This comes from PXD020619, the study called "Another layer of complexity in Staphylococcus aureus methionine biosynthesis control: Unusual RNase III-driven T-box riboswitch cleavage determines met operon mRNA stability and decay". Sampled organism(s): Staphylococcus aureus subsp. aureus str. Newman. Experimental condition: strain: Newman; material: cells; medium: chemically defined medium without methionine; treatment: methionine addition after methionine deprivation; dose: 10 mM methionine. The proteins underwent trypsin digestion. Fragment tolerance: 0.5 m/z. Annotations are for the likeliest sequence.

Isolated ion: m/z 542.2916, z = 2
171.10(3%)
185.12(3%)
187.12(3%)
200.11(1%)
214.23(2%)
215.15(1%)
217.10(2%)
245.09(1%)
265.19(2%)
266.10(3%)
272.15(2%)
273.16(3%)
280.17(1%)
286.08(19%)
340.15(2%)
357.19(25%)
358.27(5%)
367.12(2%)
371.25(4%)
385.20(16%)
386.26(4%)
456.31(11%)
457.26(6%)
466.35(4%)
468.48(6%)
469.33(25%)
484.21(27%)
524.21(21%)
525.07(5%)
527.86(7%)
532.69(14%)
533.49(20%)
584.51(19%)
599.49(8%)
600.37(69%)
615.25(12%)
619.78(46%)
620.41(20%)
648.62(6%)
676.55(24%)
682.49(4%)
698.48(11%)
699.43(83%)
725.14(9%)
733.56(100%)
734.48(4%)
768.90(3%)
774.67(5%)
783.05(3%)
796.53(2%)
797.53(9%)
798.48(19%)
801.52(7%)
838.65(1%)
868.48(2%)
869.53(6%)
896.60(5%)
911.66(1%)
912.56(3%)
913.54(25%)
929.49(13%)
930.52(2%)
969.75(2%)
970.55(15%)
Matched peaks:
- 469.33: y3
- 600.37: y4
- 699.43: y5
- 798.48: y6
- 913.54: y7
- 970.55: y8
- 171.10: b2
- 286.08: b3
- 385.20: b4
- 484.21: b5
- 615.25: b6
- 801.52: b7
- 929.49: b8
- 265.19: y2-H2O
- 266.10: y2-NH3
- 466.35: b5-H2O
- 912.56: b8-NH3
- 456.31: a5
- 533.49: p-H2O(2+)
- 386.26: b4 iso1
- 930.52: b8 iso1
Top hit: LGDVVMWQK[Label:13C(6)15N(2)]
Assignment confidence: 99%
Could also be: none found
Modifications: a heavy SILAC label on K9
Formula: C43[13C]6H78N10[15N]2O13S
Precursor mass error: +1.1 ppm
Bonds covered: 8 of 8
Protein match: D-isomer specific 2-hydroxyacid dehydrogenase (NWMN_0801, A0A0H3KBQ5)
Location: 21-29
Organism: Staphylococcus aureus